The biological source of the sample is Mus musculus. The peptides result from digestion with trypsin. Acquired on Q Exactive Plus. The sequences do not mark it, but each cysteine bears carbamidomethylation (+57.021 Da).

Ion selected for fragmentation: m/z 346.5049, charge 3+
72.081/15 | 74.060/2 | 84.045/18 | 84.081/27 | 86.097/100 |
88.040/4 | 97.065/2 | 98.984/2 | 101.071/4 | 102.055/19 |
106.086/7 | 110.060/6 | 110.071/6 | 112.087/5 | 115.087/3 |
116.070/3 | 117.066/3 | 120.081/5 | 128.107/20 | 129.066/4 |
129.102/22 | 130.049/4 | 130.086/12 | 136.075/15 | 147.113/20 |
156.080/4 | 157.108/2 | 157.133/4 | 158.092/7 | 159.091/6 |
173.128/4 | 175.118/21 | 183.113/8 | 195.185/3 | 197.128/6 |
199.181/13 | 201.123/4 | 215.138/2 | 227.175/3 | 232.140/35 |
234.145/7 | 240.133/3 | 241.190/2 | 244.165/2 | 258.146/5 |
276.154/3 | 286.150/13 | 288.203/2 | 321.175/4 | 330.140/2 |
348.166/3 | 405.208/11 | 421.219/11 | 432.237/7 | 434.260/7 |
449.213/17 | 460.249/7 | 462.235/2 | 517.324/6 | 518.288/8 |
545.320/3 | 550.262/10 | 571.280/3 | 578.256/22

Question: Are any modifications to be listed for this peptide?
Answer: No, nothing to report.

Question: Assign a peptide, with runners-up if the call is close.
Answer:
1. REYEIDGR: 0.95

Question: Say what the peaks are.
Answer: imm(E-H2O) (84.045), imm(L/I) (86.097), imm(D) (88.040), imm(E) (102.055), imm(R-NH3) (112.087), imm(Y) (136.075), y1-H2O+ (157.108), y1-NH3+ (158.092), y1+ (175.118), y2+ (232.140), b2+ (286.150), y3-NH3+ (330.140), a3+ (421.219), b3+ (449.213), y4+ (460.249), a4+ (550.262), y5-H2O+ (571.280), b4+ (578.256)

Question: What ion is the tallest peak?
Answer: The peak at m/z 86.097 is assigned to imm(L/I), which represents the immonium ion of leucine or isoleucine.